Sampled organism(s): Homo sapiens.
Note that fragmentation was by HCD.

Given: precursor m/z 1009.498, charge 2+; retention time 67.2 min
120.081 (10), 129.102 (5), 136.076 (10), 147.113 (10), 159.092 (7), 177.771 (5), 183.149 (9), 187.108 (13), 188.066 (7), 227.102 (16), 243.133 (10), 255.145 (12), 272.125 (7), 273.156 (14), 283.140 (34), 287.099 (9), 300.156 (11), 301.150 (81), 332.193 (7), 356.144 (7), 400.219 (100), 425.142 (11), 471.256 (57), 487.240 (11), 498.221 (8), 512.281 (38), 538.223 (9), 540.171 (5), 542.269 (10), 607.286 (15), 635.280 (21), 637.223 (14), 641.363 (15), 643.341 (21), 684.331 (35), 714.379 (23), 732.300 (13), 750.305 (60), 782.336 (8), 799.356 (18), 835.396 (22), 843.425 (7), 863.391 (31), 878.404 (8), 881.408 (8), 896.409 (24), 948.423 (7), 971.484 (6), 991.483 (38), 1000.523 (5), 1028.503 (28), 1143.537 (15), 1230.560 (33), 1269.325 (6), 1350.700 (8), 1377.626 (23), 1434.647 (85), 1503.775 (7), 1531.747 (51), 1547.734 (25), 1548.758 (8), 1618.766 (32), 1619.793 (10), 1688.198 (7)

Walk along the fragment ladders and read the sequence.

Given a precursor m/z of 1009.498 and a charge of 2+, the neutral mass equals 2016.981 Da.

y series, read from the C-terminus, starting from water plus a proton (19.018):
y 487.240: +468.222 = a gap that this step does not resolve
y 643.341: +156.101 = R
y 714.379: +71.038 = A
y 843.425: +129.046 = E
y 971.484: +128.059 = Q
y 1028.503: +57.019 = G
y 1143.537: +115.034 = D
y 1230.560: +87.023 = S
y 1377.626: +147.066 = F
y 1434.647: +57.021 = G
y 1547.734: +113.087 = L/I
y 1618.766: +71.032 = A
The gap from the last y ion to the whole peptide (MH+) is 399.22, which corresponds to a gap that this step does not resolve

The b-ion series, read from the N-terminus, with a start of 1.007 (one proton):
b 188.066: +187.059 = a gap that this step does not resolve
b 301.150: +113.084 = L/I
b 400.219: +99.069 = V
b 471.256: +71.037 = A
b 641.363: +170.107 = maybe A + V, or G + L/I; order not shown
b 1531.747: +890.384 = a gap that this step does not resolve
Last b ion to whole peptide (MH+, less water): 468.23 = a gap that this step does not resolve

Reading, N- to C-terminus: [gap 187.059]LVALGFSDGQEAR[gap 468.222] (unresolved stretches are given as masses). L stands for leucine or isoleucine, which have the same mass.

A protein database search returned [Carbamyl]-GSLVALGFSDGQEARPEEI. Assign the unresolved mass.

[Carbamyl]-GS accounts for the 187.059 gap (calc. 187.059).
PEEI accounts for the 468.222 gap (calc. 468.222).
Whole peptide: calculated 2016.975 Da, measured 2016.981.

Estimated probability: 99%
Assigned peaks: 400.219 -> b(4), 1434.647 -> y(13), 301.150 -> b(3), 471.256 -> b(5), 1531.747 -> b(15), 283.140 -> b(3)-18, 1230.560 -> y(11), 1618.766 -> y(15), 1028.503 -> y(9), 1547.734 -> y(14), 714.379 -> y(6), 1377.626 -> y(12), 643.341 -> y(5), 227.102 -> internal PE, 641.363 -> b(7), 1143.537 -> y(10), 273.156 -> a(3), 487.240 -> y(4), 120.081 -> imm(F), 243.133 -> y(2)-18, 843.425 -> y(7), 188.066 -> b(2), 356.144 -> internal PEE, 971.484 -> y(8)